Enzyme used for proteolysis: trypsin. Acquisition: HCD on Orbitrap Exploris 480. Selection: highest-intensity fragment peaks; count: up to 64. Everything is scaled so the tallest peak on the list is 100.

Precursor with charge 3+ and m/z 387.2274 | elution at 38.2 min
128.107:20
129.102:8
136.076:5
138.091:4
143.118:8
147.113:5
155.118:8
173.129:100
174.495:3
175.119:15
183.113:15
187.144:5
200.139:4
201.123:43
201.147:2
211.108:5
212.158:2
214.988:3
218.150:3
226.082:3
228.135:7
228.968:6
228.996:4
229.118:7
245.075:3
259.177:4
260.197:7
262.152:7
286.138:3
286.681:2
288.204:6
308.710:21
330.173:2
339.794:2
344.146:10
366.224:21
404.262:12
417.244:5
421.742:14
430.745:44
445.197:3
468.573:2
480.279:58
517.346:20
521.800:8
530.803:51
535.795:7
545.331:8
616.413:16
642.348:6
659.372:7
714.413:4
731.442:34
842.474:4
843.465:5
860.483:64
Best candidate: VTVEDVLK(me)SR
P(correct): 90%
Chemical formula: C50H90N14O17
Precursor error: -0.4 ppm
Explained intensity: 79%
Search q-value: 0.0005
What each peak is:
175.119	y1
262.152	y2
404.262	y3
517.346	y4
259.177	y4^2
616.413	y5
308.710	y5^2
731.442	y6
366.224	y6^2
860.483	y7
430.745	y7^2
480.279	y8^2
530.803	y9^2
201.123	b2
714.413	y6-17
842.474	y7-18
843.465	y7-17
421.742	y7-18^2
521.800	y9-18^2
183.113	b2-18
173.129	a2
211.108	int(VE-18)
229.118	int(VE)
245.075	int(ED)
344.146	int(VED)